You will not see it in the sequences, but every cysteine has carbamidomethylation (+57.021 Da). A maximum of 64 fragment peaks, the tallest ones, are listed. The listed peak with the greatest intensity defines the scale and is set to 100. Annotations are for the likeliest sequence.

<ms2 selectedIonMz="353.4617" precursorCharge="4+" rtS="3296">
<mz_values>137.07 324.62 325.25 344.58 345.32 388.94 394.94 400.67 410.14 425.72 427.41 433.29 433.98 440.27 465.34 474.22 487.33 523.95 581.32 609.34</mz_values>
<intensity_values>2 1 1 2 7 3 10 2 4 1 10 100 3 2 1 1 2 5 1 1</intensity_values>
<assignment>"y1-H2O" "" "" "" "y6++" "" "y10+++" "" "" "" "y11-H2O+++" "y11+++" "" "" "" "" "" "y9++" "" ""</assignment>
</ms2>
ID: LDK(+8.01)VEELK(+8.01)DAVK(+8.01)
ID confidence: secure
Chemical formula: C43[13C]18H107N9[15N]6O21
Error: -1.1 ppm
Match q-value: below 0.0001
Protein: S-adenosylmethionine synthase (metK, A6QHX0)
Measured neutral mass: 1409.818 Da
Order taken from the database: V4-E6, L7-K12

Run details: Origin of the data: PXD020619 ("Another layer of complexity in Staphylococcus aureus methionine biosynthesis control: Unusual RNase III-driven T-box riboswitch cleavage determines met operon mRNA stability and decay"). Organism: Staphylococcus aureus subsp. aureus str. Newman. The digesting enzyme was trypsin. Spectra were acquired by CID fragmentation. Fragments were measured at unit resolution, so match them within 0.5 m/z.